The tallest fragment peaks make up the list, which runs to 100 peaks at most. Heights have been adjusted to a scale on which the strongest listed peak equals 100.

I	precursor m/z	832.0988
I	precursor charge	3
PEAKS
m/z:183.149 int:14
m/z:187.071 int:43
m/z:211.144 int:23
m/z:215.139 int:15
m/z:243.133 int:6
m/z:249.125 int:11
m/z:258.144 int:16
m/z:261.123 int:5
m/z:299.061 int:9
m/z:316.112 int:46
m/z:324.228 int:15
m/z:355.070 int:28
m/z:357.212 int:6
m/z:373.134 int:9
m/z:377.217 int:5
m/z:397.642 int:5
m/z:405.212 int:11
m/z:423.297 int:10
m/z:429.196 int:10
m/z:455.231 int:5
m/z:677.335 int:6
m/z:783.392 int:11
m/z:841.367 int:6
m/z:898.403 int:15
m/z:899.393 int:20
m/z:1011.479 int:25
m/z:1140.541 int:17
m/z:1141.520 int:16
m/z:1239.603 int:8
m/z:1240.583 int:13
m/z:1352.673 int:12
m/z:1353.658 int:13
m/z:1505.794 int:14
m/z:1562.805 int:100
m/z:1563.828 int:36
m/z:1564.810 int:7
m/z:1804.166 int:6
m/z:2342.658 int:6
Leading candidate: GEELFTGVVPILVELDGD[+57.0215]VNGHK
Chance of being right: 0.20
Other contenders: GEELFTGVVPILVELD[+57.0215]GDVNGHK (0.15)
Peaks accounted for for the first candidate: 183.149: internal PI-CO | 187.071: b2 | 211.144: internal PI | 215.139: internal EL-CO | 243.133: internal EL | 258.144: internal TGV | 316.112: b3 | 324.228: internal PIL | 357.212: internal TGVV | 405.212: internal FTGV | 423.297: internal VPIL | 429.196: b4 | 455.231: y4 | 898.403: y8 | 1011.479: y9 | 1140.541: y10 | 1239.603: y11 | 1352.673: y12 | 1562.805: y14

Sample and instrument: The sample material stems from Flavobacterium johnsoniae. Sample conditions: strain: CJ1827 (streptomycin-resistant derivative of ATCC 17061); material: cell lysate; medium: Casitone Yeast Extract (CYE); extract: anti-GFP co-immunoprecipitation after DSSO cross-linking. The protease used was trypsin. Instrument = Q Exactive Plus. Where isotope peaks gave a fragment's charge, it was converted to its singly charged m/z.